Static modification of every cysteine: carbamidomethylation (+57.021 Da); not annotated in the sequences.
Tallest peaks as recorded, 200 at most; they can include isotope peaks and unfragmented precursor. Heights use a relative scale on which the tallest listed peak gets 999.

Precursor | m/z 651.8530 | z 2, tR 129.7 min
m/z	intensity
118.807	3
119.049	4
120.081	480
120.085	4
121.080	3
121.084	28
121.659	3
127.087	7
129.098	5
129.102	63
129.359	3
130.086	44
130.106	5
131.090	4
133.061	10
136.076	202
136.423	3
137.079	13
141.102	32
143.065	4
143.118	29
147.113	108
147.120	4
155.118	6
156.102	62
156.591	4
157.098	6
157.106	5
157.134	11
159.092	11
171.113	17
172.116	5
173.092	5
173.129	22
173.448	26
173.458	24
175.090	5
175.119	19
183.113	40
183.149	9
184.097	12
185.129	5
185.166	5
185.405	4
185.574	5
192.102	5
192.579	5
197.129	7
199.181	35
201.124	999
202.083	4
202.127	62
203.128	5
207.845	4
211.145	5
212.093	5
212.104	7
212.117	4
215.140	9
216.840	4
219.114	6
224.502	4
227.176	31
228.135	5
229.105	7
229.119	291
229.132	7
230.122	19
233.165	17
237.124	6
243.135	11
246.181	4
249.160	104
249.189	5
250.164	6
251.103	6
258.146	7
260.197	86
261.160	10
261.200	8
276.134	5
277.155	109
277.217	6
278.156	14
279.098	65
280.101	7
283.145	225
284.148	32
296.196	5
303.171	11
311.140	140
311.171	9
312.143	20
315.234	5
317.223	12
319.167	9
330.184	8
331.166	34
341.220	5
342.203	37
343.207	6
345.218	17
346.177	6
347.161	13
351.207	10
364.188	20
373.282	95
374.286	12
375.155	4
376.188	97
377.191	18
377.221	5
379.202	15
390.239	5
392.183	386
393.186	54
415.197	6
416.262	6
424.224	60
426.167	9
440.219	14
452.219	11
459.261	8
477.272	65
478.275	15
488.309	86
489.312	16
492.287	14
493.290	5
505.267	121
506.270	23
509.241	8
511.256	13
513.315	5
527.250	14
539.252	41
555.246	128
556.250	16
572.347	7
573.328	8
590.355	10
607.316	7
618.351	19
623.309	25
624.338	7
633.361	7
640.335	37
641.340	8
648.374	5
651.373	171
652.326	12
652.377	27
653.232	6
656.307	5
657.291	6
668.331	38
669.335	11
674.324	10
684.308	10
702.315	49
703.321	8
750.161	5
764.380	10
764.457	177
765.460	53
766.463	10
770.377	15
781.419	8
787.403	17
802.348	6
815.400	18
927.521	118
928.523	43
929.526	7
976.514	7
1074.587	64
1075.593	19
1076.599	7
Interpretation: DIFYIYDLIK, 0.99
Chemical formula: C65H95N11O17 | Monoisotopic mass: 1301.6907 Da | Mass error: +0.5 ppm | Intensity explained: 77% | Bonds covered: 7 of 9 | Taxon: Fusobacterium nucleatum | Neutral mass: 1301.691 Da
Peaks accounted for: imm F 120.081 | imm F M+1 121.084 | y1-H2O 129.102 | y1-NH3 130.086 | y1-H2O M+1 130.106 | y1-NH3 M+1 131.090 | imm Y 136.076 | imm Y M+1 137.079 | y1 147.113 | internal LI-CO 199.181 | a2 201.124 | a2 M+1 202.127 | a2 M+2 203.128 | internal LI 227.176 | b2 229.119 | b2 M+1 230.122 | internal IF-CO 233.165 | internal YI-CO 249.160 | internal YI-CO M+1 250.164 | internal YD-CO 251.103 | y2 260.197 | internal IF 261.160 | y2 M+1 261.200 | internal YI 277.155 | internal YI M+1 278.156 | internal YD 279.098 | internal YD M+1 280.101 | internal FY-CO 283.145 | internal FY-CO M+1 284.148 | internal FY 311.140 | internal FY M+1 312.143 | internal DLI 342.203 | internal DLI M+1 343.207 | y3 373.282 | y3 M+1 374.286 | b3 376.188 | b3 M+1 377.191 | internal IYD 392.183 | internal IYD M+1 393.186 | internal IFY 424.224 | internal YIY 440.219 | y4 488.309 | y4 M+1 489.312 | internal IYDL 505.267 | internal IYDL M+1 506.270 | a4 511.256 | b4 539.252 | internal YIYD 555.246 | internal YIYD M+1 556.250 | y5-H2O 633.361 | y6 764.457 | y6 M+1 765.460 | y6 M+2 766.463 | a6 787.403 | b6 815.400 | y7 927.521 | y7 M+1 928.523 | y7 M+2 929.526 | y8 1074.587 | y8 M+1 1075.593 | y8 M+2 1076.599

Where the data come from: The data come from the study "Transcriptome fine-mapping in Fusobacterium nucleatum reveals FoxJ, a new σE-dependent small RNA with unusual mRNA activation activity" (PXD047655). Sample source (organism): Fusobacterium nucleatum subsp. nucleatum ATCC 23726. The sample: strain: ATCC 23726; material: cells; genome: NZ_CP028109.1. Proteins were proteolysed with trypsin. Recorded with HCD fragmentation (instrument: Orbitrap Fusion).